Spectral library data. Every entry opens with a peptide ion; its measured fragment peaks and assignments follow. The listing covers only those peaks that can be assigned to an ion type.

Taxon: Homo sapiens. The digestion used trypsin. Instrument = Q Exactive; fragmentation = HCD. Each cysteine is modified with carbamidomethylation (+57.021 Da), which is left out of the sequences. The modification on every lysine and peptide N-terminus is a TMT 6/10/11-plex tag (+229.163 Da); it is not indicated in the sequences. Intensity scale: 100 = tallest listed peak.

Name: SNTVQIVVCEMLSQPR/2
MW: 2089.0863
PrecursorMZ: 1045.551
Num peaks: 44
158.092 6 y1-NH3
175.119 14 y1
216.098 5 internal NT
230.170 63 cleaved tag
255.145 39 y2-NH3
272.172 36 y2
289.208 13 a1
290.081 8 internal CE
317.202 28 b1
389.149 7 internal VCE
400.231 6 y3
403.251 9 a2
421.121 14 internal CEM
431.245 38 b2
487.263 12 y4
504.298 32 a3
514.281 11 b3-H2O
532.293 69 b3
600.350 7 y5
603.368 25 a4
613.353 7 b4-H2O
631.362 41 b4
759.420 100 b5
860.428 9 y7
872.506 52 b6
971.573 36 b7
1020.459 21 y8
1036.548 9 prec-H2O^2
1037.039 22 prec-NH3^2
1070.642 16 b8
1119.529 31 y9
1218.597 43 y10
1230.676 6 b9
1331.686 28 y11
1359.718 8 b10
1442.706 7 y12-NH3
1459.740 34 y12
1460.745 36 y12 isotope
1490.761 6 b11
1558.811 18 y13
1559.804 20 y13 isotope
1659.854 6 y14
1660.854 8 y14 isotope
1773.915 6 y15
How sure: confident, 99%

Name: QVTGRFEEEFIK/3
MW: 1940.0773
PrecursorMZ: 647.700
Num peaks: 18
120.081 49 F immonium
230.170 94 cleaved tag
330.233 9 a1
358.229 23 b1
376.276 100 y1
386.238 10 b5^2
457.296 14 b2
489.359 25 y2
524.291 9 b7^2
558.343 11 b3
588.813 8 b8^2
636.429 19 y3
653.334 14 b9^2
726.870 8 b10^2
754.441 21 b5-NH3
765.471 12 y4
901.509 8 b6-NH3
1030.554 8 b7-NH3
How sure: confident, 99%

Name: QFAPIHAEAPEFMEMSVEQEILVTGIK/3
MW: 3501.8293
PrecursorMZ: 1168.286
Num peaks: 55
209.104 8 internal HA
227.103 18 internal PE
230.170 32 cleaved tag
240.098 11 internal EQ-H2O
258.108 8 internal EQ
261.090 6 internal ME
358.229 19 b1
369.140 6 internal EQE-H2O
374.171 27 internal PEF
376.276 69 y1
387.151 5 internal EQE
408.159 6 internal EFM
462.269 45 b6^2
477.303 6 a2
489.360 19 y2
497.788 26 b7^2
505.212 8 internal PEFM
505.298 25 b2
546.382 62 y3
562.309 52 b8^2
576.334 61 b3
597.827 63 b9^2
619.319 7 internal PIHAEA
634.255 16 internal PEFME
646.352 7 b10^2
647.430 100 y4
673.388 14 b4
710.875 27 b11^2
746.498 54 y5
758.475 17 a5
765.297 6 internal PEFMEM
784.410 29 b12^2
786.472 78 b5
849.930 16 b13^2
859.582 45 y6
895.535 10 a6
914.451 34 b14^2
923.531 35 b6
972.666 22 y7
979.974 9 b15^2
994.568 20 b7
1014.482 27 b16-H2O^2
1023.494 8 b16^2
1064.014 5 b17-H2O^2
1095.614 6 a8
1101.710 14 y8
1123.610 46 b8
1137.548 6 b18^2
1166.653 7 a9
1194.648 54 b9
1212.736 5 y9-NH3
1229.766 13 y9
1266.093 5 b20^2
1358.808 15 y10
1544.904 6 y12
How sure: confident, 99%

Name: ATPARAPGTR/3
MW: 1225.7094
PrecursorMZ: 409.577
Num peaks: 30
141.102 5 internal PA-CO
155.081 5 internal PG
158.092 17 y1-NH3
169.097 3 internal PA
175.119 47 y1
215.624 16 y4^2
230.170 37 cleaved tag
273.212 12 a1
301.208 26 b1
333.188 15 y3
363.726 29 b5^2
374.260 10 a2
384.243 10 b2-H2O
399.245 13 b6^2
402.255 100 b2
404.723 18 y8-NH3^2
413.214 15 y4-NH3
413.238 13 y8^2
430.241 76 y4
455.249 5 y9-NH3^2
463.762 4 y9^2
476.281 13 b8^2
501.278 42 y5
517.801 9 b9-H2O^2
542.351 8 a4
570.344 23 b4
640.352 14 y6-NH3
709.418 16 b5-NH3
711.390 12 y7-NH3
808.442 25 y8-NH3
How sure: confident, 99%

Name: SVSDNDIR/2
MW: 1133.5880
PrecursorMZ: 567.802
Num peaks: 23
158.092 6 y1-NH3
175.119 30 y1
230.077 2 internal DN
230.170 15 cleaved tag
270.192 2 y2-H2O
271.176 8 y2-NH3
288.203 100 y2
317.202 12 b1
388.276 5 a2
398.260 1 b2-H2O
416.270 9 b2
432.137 2 internal SDND
500.245 2 y4-NH3
503.302 6 b3
517.273 9 y4
600.320 2 b4-H2O
618.330 20 b4
719.331 2 y6
732.373 5 b5
818.400 2 y7
829.388 2 b6-H2O
830.377 3 b6-NH3
847.399 40 b6
How sure: confident, 99%